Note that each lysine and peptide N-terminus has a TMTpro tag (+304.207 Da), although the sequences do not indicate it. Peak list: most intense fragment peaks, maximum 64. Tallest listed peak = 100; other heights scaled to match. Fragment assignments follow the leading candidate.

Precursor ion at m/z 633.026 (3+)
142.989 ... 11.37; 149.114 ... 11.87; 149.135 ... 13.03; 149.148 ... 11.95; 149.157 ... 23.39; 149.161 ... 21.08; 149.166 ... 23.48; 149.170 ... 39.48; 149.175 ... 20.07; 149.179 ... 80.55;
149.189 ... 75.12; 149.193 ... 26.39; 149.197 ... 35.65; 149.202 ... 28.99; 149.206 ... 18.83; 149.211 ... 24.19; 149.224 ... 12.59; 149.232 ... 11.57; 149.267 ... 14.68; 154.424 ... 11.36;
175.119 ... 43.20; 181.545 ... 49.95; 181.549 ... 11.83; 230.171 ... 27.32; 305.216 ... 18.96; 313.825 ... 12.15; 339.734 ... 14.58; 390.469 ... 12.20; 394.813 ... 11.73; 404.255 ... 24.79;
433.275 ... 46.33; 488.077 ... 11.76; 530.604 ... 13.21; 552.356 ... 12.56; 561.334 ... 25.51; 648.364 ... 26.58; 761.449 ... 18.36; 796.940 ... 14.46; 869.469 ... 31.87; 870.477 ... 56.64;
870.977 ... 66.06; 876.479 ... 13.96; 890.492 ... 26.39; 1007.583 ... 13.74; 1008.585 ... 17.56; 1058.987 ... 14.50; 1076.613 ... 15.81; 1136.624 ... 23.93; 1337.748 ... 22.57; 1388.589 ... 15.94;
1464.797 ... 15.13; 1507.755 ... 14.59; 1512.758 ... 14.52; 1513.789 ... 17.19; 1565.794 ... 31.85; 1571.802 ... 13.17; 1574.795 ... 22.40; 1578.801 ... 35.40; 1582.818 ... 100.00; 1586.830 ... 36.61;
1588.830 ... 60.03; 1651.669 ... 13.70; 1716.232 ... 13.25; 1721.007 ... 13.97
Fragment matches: 175.119 = y1; 305.216 = cleaved tag; 339.734 = y3++; 404.255 = y4++; 433.275 = b1; 561.334 = b2; 648.364 = b3; 761.449 = b4; 890.492 = b5; 1007.583 = y6; 1136.624 = y7; 1464.797 = y10
Assignment: QQSLEAEEAKR
Match probability: 0.99
Modifications: only the fixed ones
Explained intensity: 18%
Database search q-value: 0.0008
Source protein: Drebrin (Dbn1, Q9QXS6)
Precursor neutral mass: 1896.056 Da
Residues the ladder does not order: A6-E7, A9-K10

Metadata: The specimen is from Mus musculus. Sample conditions: strain: Ts65Dn x B6C3F1 offspring; material: cerebral cortex synaptic fraction; extract: Triton-insoluble synaptic fraction. The enzyme used for digestion was trypsin. Spectrometer: Orbitrap Fusion.